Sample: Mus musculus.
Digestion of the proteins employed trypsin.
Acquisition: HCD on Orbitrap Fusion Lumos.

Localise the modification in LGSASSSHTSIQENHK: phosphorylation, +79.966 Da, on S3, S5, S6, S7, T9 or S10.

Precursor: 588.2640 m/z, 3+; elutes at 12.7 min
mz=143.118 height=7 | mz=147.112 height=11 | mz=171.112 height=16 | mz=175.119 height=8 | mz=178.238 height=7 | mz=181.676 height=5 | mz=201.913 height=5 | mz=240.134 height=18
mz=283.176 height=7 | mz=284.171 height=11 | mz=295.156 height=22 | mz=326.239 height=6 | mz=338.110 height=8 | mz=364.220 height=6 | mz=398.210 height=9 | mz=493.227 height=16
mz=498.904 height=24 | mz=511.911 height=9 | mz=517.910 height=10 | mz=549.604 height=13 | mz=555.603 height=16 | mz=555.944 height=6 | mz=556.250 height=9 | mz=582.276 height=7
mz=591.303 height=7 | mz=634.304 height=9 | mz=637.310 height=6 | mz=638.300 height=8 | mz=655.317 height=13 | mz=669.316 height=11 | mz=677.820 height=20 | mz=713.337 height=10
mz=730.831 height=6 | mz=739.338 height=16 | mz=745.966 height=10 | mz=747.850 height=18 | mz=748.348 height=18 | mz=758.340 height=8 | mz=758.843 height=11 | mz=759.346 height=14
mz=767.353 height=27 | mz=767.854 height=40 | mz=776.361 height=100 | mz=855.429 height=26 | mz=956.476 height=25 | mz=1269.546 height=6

The assignment to S3 agrees with b(3) at 338.110, y(12)^2+ at 677.820 and y(13)^2+ at 713.337, while the assignment to S5 does not. Modification at S3 explains b(3) at 338.110, y(12)^2+ at 677.820 and y(13)^2+ at 713.337; modification at S6 does not. Modification at S3 explains b(3) at 338.110, y(12)^2+ at 677.820 and y(13)^2+ at 713.337; modification at S7 does not. S3 bears the modification, and the peptide is LGS(+79.97)ASSSHTSIQENHK.

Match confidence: almost certain
Explained peaks:
147.112 y(1) +K
284.171 y(2) +H
398.210 y(3) +N
655.317 y(5) +QE
855.429 y(7) +SI
956.476 y(8) +T
634.304 y(11)^2+ +SSH
677.820 y(12)^2+ +S
713.337 y(13)^2+ +A
171.112 b(2) +LG
338.110 b(3) +S(+79.97)
637.310 y(5)-18
582.276 y(10)-17^2+
747.850 y(14)-98^2+
776.361 y(15)-98^2+
240.134 b(3)-98
143.118 a(2)
555.603 parent-98^3+
748.348 y(14)-98^2+ M+1